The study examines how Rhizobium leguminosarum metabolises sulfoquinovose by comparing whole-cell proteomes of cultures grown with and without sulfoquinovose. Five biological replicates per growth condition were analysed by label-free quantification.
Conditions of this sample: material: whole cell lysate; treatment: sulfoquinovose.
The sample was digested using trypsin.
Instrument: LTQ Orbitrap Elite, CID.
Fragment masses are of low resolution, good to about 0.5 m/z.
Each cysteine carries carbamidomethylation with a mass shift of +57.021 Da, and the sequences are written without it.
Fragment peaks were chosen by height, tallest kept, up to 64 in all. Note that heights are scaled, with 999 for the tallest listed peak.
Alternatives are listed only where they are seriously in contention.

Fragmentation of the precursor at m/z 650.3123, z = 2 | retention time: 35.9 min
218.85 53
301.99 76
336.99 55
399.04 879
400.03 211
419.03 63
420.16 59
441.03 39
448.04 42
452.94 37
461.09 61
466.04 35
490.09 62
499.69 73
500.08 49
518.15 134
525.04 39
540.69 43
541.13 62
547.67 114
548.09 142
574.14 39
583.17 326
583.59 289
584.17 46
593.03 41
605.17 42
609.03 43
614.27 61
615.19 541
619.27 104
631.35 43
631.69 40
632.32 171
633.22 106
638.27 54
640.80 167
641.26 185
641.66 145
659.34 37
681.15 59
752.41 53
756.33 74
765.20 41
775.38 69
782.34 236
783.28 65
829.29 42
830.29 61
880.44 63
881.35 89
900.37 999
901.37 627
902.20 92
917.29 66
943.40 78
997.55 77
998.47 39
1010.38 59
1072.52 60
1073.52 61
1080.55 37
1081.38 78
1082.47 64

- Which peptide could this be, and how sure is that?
  AFAEVYAQSDAK (confidence 0.99)

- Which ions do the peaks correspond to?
  420.16	y4
548.09	y5
619.27	y6
782.34	y7
881.35	y8
1010.38	y9
1081.38	y10
541.13	y10 2+
615.19	y11 2+
419.03	b4
518.15	b5
681.15	b6
752.41	b7
880.44	b8
765.20	y7-NH3
500.08	b5-H2O
490.09	a5
641.26	p-H2O 2+
783.28	y7 isotope

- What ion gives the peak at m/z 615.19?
  m/z 615.19 is identified as y11 2+, representing the last 11 residues (FAEVYAQSDAK), charge 2+.